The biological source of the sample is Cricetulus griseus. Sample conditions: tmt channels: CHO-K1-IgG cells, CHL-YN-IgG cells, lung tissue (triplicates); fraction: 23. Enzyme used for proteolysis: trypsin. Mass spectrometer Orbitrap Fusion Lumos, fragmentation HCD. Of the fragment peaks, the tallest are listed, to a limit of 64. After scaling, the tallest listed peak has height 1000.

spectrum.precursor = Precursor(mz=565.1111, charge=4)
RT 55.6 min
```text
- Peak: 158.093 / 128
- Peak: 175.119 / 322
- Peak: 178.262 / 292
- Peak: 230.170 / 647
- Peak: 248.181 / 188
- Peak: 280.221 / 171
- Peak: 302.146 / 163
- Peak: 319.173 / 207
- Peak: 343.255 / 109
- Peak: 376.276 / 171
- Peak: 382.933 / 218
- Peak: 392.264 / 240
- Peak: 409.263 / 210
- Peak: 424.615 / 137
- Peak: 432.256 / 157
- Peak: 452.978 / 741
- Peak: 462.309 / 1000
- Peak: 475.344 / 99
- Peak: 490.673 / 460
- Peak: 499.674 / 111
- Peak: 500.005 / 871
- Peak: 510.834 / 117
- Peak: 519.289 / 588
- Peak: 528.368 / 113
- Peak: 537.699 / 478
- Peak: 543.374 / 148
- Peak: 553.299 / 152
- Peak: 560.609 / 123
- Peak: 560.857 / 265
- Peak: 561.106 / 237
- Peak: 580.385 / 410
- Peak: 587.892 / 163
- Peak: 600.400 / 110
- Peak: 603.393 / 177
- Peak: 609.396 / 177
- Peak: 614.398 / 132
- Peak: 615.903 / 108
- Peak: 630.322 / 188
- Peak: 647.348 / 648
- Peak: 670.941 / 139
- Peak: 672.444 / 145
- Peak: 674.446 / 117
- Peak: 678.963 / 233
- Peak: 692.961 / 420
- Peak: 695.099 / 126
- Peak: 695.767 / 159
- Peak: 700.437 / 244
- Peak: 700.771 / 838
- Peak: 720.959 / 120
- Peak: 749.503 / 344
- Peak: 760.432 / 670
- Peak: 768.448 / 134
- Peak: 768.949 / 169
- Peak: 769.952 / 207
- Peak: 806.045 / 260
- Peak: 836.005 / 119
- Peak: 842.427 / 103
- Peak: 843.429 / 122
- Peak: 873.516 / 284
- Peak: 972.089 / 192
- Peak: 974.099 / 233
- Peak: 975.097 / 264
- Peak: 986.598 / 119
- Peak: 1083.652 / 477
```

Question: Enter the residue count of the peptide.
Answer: 14 residues in total.

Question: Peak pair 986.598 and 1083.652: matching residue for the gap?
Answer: The match is proline (P): gap 97.054, residue mass 97.053.

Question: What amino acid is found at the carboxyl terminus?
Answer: Arginine [R].

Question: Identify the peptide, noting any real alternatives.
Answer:
#1 (+229.16)-K(+229.16)TEK(+229.16)PLILQSLGSR (confidence 99%)

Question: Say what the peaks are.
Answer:
- y_1 +R, 175.119
- y_3 +GS, 319.173
- y_4 +L, 432.256
- y_5 +S, 519.289
- y_6 +Q, 647.348
- y_7 +L, 760.432
- y_8 +I, 873.516
- y_9 +L, 986.598
- y_10 +P, 1083.652
- y_11++ +K(+229.16), 720.959
- y_13++ +TE, 836.005
- b_3++ +(+229.16)-K(+229.16)TE, 409.263
- b_4++ +K(+229.16), 587.892
- b_4+++, 392.264
- b_5+++ +P, 424.615
- b_6++ +L, 692.961
- b_6+++, 462.309
- b_7++ +I, 749.503
- b_7+++, 500.005
- b_8++ +L, 806.045
- b_8+++, 537.699
- b_9+++ +Q, 580.385
- b_10+++ +S, 609.396
- y_1-NH3, 158.093
- y_3-NH3, 302.146
- y_6-NH3, 630.322
- prec-H2O++++, 560.609
- prec-NH3++++, 560.857
- tag ion, 230.170
- prec-NH3++++ iso1, 561.106

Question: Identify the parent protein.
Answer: SH3 domain-containing kinase-binding protein 1 (Cd2ap, A0A8C2QK57), residues 240 to 253.

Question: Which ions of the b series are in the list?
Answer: b3, b4, b5, b6, b7, b8, b9 and b10.

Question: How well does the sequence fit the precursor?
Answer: Expected m/z 565.1107; deviation +0.7 ppm.